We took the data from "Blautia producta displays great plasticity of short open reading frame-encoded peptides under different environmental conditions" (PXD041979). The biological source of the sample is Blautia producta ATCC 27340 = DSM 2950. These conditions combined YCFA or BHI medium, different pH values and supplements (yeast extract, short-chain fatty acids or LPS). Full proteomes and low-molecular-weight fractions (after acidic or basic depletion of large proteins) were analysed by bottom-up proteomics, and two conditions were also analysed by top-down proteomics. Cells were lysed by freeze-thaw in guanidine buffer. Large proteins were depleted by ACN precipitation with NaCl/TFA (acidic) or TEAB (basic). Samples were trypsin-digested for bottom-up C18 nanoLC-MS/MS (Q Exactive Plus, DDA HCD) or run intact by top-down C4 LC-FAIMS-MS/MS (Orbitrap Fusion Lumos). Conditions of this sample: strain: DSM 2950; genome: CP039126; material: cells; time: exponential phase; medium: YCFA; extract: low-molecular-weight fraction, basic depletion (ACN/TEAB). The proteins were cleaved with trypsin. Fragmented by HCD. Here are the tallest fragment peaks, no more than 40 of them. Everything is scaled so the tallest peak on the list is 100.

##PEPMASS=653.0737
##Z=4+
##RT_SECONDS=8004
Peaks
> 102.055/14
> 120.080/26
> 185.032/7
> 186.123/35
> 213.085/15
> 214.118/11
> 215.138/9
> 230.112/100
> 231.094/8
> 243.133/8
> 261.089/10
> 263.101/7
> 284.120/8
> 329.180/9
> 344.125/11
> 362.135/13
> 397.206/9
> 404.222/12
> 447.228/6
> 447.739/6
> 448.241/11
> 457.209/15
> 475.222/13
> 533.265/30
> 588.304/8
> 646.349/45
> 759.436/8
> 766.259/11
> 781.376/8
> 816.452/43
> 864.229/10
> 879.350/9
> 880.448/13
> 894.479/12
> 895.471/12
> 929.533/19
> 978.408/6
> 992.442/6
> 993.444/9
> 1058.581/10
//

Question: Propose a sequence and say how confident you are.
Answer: METIIFDGEDGTELELGILEQTR
Confidence: near certain
Alternative assignments: -

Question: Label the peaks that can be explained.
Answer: int(QT) 230.112; y5 646.349; y7 816.452; y4 533.265; imm. F 120.080; y8 929.533; b4-H2O 457.209; imm. E 102.055; b4 475.222; b3 362.135; y16(2+) 880.448; y3 404.222; b3-H2O 344.125; y9 1058.581; b2 261.089; int(TI) 215.138; int(EL) 243.133; b5 588.304; y6 759.436; int(FD) 263.101; a4 447.228

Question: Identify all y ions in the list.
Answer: y3, y4, y5, y6, y7, y8, y9 and y16.